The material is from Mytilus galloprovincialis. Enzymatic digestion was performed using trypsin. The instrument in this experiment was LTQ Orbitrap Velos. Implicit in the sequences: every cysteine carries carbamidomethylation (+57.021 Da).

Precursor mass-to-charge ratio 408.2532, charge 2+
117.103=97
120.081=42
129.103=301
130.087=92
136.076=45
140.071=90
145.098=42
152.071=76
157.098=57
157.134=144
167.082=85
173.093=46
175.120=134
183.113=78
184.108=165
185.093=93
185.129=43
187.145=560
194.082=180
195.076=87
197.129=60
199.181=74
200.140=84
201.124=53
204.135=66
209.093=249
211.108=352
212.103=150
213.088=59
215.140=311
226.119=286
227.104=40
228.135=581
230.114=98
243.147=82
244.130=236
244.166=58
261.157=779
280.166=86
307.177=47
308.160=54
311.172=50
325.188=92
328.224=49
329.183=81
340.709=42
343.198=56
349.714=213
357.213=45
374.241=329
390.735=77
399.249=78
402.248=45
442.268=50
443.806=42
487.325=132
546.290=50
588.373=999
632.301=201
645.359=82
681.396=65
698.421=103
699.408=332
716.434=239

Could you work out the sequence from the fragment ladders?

Charge 2+ and m/z 408.2532 put the neutral mass of the precursor at 814.492 Da.

Stepping through the y ions from the C-terminus, beginning from water plus a proton (19.018):
y2 261.157: +242.139 = perhaps E + L/I, or K + N (order unknown)
y3 374.241: +113.084 = L/I
y4 487.325: +113.084 = L/I
y5 588.373: +101.048 = T
y6 716.434: +128.061 = Q
Last y ion to MH+: 99.07 = V

For the b series, read from the N-terminus and start from a proton (1.007):
b2 228.135: +227.128 = perhaps A + R, or L/I + N, or Q + V (order unknown)
b3 329.183: +101.048 = T
b4 442.268: +113.085 = L/I
Subtracting water and the last b ion from MH+: 355.22 = a stretch of undetermined residues

These steps get as far as VQTLL[gap 242.139], leaving the gaps open. Read L as L or I.

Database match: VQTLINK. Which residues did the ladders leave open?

- NK: calculated 242.138, observed 242.139
Peptide mass: 814.491 Da (calculated).

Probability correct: 95%
Ions assigned: 588.373 -> y5 | 261.157 -> y2 | 228.135 -> b2 | 187.145 -> int. TL-CO | 211.108 -> b2-NH3 | 699.408 -> y6-NH3 | 374.241 -> y3 | 215.140 -> int. TL | 129.103 -> y1-H2O | 716.434 -> y6 | 244.130 -> y2-NH3 | 349.714 -> y6-H2O^2 | 212.103 -> int. QT-H2O | 487.325 -> y4 | 698.421 -> y6-H2O | 230.114 -> int. QT | 130.087 -> y1-NH3 | 325.188 -> int. QTL-H2O | 200.140 -> a2 | 243.147 -> y2-H2O | 329.183 -> b3 | 399.249 -> precursor-H2O^2 | 197.129 -> int. TL-H2O | 244.166 -> y4^2 | 343.198 -> int. QTL | 311.172 -> b3-H2O | 442.268 -> b4 | 328.224 -> int. TLI | 357.213 -> y3-NH3